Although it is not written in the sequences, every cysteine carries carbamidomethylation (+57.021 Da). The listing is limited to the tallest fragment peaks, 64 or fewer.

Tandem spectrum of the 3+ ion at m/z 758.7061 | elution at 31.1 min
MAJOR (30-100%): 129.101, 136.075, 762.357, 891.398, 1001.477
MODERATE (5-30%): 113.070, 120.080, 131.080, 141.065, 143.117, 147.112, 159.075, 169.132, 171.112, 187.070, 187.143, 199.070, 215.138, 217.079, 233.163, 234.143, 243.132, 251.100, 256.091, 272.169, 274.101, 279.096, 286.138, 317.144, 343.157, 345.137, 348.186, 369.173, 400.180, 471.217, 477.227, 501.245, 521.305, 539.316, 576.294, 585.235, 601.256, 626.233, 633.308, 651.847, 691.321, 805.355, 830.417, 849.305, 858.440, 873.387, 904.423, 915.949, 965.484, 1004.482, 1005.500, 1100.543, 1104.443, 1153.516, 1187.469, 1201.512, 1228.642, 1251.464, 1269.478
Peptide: GTDAVDTGESIKVPVGDQCLGR
Confidence: confident, 99%
Molecular formula: C93H156N28O36S
Explained intensity: 36%
Bonds covered: 11 of 21
Measured neutral mass: 2273.096 Da
Stretches of unproven order: G1-T2, T7-I11, G16-D17, Q18-R22
Interpreted peaks: 131.080 a_2, 141.065 b_2-H2O, 159.075 b_2, 256.091 b_3-H2O, 274.101 b_3, 286.138 internal-DAV, 317.144 a_4, 345.137 b_4, 369.173 internal-PVGD, 400.180 internal-VGDQ, 501.245 y_9²⁺, 633.308 y_5, 805.355 y_7, 858.440 y_16²⁺, 904.423 y_8, 915.949 y_17²⁺, 965.484 y_18²⁺, 1001.477 y_9, 1100.543 y_10, 1228.642 y_11
Likely also present: YDTM(+15.99)HGQFDGTIEADVENSK (3+), giving 147.112 y_1, 234.143 y_2, 279.096 b_2, 348.186 y_3, 477.227 y_4, 576.294 y_5, 691.321 y_6, 762.357 y_7, 891.398 y_8, 1004.482 y_9, 1269.478 b_11

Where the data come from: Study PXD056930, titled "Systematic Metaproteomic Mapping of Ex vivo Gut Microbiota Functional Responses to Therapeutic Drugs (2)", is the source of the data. Conditions of this sample: organism: human gut metagenome; material: feces (ex vivo cultured gut microbiota). Digestion enzyme: trypsin. Mass spectrometer: Orbitrap Exploris 480. Fragmentation method: HCD.